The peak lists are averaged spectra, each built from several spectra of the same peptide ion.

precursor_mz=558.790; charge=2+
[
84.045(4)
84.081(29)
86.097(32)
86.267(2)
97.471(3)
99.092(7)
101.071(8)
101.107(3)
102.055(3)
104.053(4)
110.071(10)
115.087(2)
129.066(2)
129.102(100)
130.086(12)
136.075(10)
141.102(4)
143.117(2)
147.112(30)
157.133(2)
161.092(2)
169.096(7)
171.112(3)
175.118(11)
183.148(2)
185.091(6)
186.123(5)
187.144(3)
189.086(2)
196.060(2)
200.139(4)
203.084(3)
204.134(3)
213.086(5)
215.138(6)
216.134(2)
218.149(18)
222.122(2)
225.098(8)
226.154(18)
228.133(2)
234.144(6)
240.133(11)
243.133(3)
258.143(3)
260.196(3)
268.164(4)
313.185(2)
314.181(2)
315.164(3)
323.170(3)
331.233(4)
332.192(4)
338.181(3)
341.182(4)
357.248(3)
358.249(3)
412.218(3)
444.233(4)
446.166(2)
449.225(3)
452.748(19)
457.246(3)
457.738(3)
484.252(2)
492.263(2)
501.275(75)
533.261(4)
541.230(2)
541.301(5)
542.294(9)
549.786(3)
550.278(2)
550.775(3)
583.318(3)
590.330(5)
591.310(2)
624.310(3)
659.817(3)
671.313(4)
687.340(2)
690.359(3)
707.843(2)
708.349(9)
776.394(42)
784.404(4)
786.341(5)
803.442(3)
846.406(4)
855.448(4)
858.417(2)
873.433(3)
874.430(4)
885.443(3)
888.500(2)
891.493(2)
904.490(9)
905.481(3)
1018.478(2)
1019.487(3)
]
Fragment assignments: [(84.045, "E-H2O immonium"), (84.081, "K-NH3 immonium"), (86.097, "L/I immonium"), (101.107, "K immonium"), (102.055, "E immonium"), (104.053, "M immonium"), (129.102, "y_1-H2O"), (130.086, "y_1-NH3"), (147.112, "y_1"), (185.091, "a_2"), (200.139, "y_2-H2O"), (213.086, "b_2"), (218.149, "y_2"), (313.185, "a_3"), (315.164, "int(KGE)"), (323.170, "b_3-H2O"), (331.233, "y_3"), (341.182, "b_3"), (412.218, "int(PKGE)"), (444.233, "y_9-NH3++"), (452.748, "y_9++"), (501.275, "y_10++"), (549.786, "p-H2O++"), (550.278, "p-NH3++"), (550.775, "p-NH3++ iso1"), (590.330, "y_6"), (776.394, "y_8"), (786.341, "b_8"), (904.490, "y_9"), (905.481, "y_9 iso1")]
Ranking:
- DPKGEGMAIAK [high, 99%]
Mods: none
Molecular formula: C47H81N13O16S
Bond coverage: 7 of 10
Protein: Ketol-acid reductoisomerase (NADP(+)) (ilvC, P05793)
Position in protein: 182-192
Stretches of unproven order: G4-E5, G6-A8

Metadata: The sample was prepared from Escherichia coli. Fragmentation by HCD.